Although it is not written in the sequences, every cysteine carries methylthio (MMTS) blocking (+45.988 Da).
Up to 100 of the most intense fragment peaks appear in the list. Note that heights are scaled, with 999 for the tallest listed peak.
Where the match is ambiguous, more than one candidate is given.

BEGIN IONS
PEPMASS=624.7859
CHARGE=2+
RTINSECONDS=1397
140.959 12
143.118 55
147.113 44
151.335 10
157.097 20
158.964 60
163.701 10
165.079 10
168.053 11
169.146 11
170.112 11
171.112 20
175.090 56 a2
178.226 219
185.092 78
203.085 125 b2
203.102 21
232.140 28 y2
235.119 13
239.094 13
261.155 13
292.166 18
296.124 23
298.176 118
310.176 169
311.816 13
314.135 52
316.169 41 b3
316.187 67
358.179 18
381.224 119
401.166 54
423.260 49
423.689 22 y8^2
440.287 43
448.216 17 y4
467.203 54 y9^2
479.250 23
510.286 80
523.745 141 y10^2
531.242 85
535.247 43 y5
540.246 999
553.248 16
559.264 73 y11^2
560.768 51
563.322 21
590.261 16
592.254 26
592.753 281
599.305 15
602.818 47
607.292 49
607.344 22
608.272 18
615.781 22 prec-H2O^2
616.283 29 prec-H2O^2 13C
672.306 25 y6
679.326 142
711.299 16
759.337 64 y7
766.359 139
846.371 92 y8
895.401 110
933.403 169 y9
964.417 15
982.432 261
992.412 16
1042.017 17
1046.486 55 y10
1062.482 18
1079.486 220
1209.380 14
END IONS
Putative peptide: MALSSSHSSEGR
Estimated confidence: 0.99
Modified residues: none; Formula: C48H81N17O20S; Theoretical neutral mass: 1247.5564 Da; Error: +0.6 ppm; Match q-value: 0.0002; Source protein: Protein ECT2 (Ect2, Q07139); Neutral mass: 1247.557 Da; Order taken from the database: S9-E10, G11-R12

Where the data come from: Sample source (organism): Mus musculus. The study asks how Fgf/Erk signalling inhibition in mouse trophoblast stem cells turns the repressor Erf into a partner of the NCoR1/2 co-repressor complex to drive differentiation. Flag-tagged Erf or Tbl1x was pulled down from nuclear extracts of PD0325901-treated cells and interactors were identified by mass spectrometry. These two runs are Tbl1x-3xFlag pull-downs after PD treatment. Sample details: strain: TSGFP trophoblast stem cell line; material: trophoblast stem cells; genotype: Tbl1x-3xFlag overexpression; treatment: PD0325901; dose: 3 µM; extract: anti-FLAG co-immunoprecipitation of nuclear extract, on-bead digest; method: Orbitrap Fusion Lumos. Peptides were produced with trypsin as the protease. Method used for fragmentation: HCD.